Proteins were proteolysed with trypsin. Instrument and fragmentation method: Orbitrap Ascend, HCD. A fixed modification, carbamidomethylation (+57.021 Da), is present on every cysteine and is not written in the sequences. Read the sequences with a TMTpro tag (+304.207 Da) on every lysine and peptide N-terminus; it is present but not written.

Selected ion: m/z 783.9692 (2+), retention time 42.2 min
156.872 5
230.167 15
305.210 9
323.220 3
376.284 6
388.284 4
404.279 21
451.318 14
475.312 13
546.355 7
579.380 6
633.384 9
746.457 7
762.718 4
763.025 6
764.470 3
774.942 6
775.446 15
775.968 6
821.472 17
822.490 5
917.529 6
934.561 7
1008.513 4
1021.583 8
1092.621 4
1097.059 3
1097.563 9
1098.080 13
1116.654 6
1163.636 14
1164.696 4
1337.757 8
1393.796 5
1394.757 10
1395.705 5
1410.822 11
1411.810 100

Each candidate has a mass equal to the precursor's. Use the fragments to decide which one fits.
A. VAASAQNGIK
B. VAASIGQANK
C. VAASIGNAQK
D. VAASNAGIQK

It is C, VAASIGNAQK.

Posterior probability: 0.99
Ions assigned:
  305.210 intact tag
  376.284 a1
  404.279 b1
  451.318 y1
  475.312 b2
  546.355 b3
  579.380 y2
  633.384 b4
  746.457 b5
  764.470 y4
  775.446 precursor-17(2+)
  821.472 y5
  917.529 b7
  934.561 y6
  1021.583 y7
  1092.621 y8
  1116.654 b9